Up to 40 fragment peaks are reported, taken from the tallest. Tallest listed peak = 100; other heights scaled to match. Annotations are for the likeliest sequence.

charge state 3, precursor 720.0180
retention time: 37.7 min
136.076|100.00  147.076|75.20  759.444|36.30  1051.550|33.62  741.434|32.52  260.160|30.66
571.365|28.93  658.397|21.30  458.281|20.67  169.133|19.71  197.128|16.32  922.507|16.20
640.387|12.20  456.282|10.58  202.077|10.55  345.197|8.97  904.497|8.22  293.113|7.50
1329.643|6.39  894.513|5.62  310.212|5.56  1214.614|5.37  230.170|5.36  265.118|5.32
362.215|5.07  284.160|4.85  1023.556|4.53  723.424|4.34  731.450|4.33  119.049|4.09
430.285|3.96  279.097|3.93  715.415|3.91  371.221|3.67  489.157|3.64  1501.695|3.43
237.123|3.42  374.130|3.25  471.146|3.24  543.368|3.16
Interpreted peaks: 147.08 [y1+], 260.16 [y2+], 456.28 [y4+], 345.20 [b1+], 458.28 [b2+], 571.37 [b3+], 658.40 [b4+], 759.44 [b5+], 922.51 [b6+], 1051.55 [b7+], 1214.61 [b8+], 1329.64 [b9+], 1501.70 [b11+], 640.39 [b4-H2O+], 741.43 [b5-H2O+], 904.50 [b6-H2O+], 430.29 [a2+], 543.37 [a3+], 731.45 [a5+], 894.51 [a6+], 1023.56 [a7+], 169.13 [internal PV-CO], 197.13 [internal PV], 237.12 [internal TY-CO], 265.12 [internal TY], 279.10 [internal YD], 284.16 [internal SPV], 293.11 [internal YE], 310.21 [internal PVI], 374.13 [internal GDNS], 136.08 [imm(Y)], 230.17 [whole tag]
Possible sequences: {"(tmt)-DLLSTYEYDGDNSPVIQ": 0.99}
Mods: a TMT 6/10/11-plex tag on the N-terminus
Elemental formula: C92[13C]4H145N20[15N]O35
Calculated monoisotopic mass: 2157.0316 Da
Matched intensity: 93%
Bond coverage: 13 of 16
From protein: Elongation factor Tu (tuf, A0A0N0ZV85)
Protein positions: 156-172
Precursor neutral mass: 2157.032 Da
Residues whose order the peaks leave open: G10-D11, N12-S13, P14-V15

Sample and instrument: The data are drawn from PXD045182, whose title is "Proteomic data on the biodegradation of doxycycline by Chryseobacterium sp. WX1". Sample: Chryseobacterium sp. P567. Conditions of this sample: strain: WX1; material: cells; time: 24 h; medium: doxycycline degradation medium. Digestion was done with trypsin. These are HCD spectra acquired on Orbitrap Exploris 480.